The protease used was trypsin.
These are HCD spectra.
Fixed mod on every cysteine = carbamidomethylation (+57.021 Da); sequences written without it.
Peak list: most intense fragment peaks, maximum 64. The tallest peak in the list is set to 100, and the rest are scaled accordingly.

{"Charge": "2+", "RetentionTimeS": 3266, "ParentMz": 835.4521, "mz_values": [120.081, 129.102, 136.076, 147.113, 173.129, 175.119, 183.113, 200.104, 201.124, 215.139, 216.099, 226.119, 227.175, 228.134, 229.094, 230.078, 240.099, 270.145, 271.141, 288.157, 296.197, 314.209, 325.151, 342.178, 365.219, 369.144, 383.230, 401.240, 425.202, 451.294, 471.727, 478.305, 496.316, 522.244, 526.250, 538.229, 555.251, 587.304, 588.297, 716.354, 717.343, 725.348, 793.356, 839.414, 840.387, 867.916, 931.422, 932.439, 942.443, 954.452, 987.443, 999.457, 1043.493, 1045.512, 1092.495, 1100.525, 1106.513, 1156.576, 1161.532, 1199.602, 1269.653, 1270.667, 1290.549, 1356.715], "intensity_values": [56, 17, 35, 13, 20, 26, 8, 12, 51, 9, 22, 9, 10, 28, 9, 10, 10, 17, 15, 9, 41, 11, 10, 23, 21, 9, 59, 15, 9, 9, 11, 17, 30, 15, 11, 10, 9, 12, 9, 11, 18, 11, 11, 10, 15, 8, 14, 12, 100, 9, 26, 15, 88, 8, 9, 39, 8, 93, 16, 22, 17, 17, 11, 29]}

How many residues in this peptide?
The peptide has 14 residues.

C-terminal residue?
Arginine, R.

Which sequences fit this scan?
  LSISIITPEEFHQR [high]

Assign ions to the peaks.
  942.443 y7
  1156.576 y9
  1043.493 y8
  383.230 b4-H2O
  120.081 imm(F)
  201.124 b2
  296.197 b3-H2O
  496.316 b5-H2O
  175.119 y1
  173.129 a2
  270.145 SIS-H2O internal
  1270.667 y10 13C
  1269.653 y10
  401.240 b4
  522.244 y8²⁺
  587.304 y4
  471.727 y7²⁺
  716.354 y5
  314.209 b3
  227.175 II internal
  288.157 SIS internal
  215.139 IT internal
  183.113 b2-H2O
Likely co-fragmented peptide: LNNMVLFDQATYDK (2+, m/z 836.41): y1 147.113, b2 228.134, b3 342.178, y3 425.202, y4 526.250, y6 725.348, y8 987.443, y9 1100.525, y10 1199.602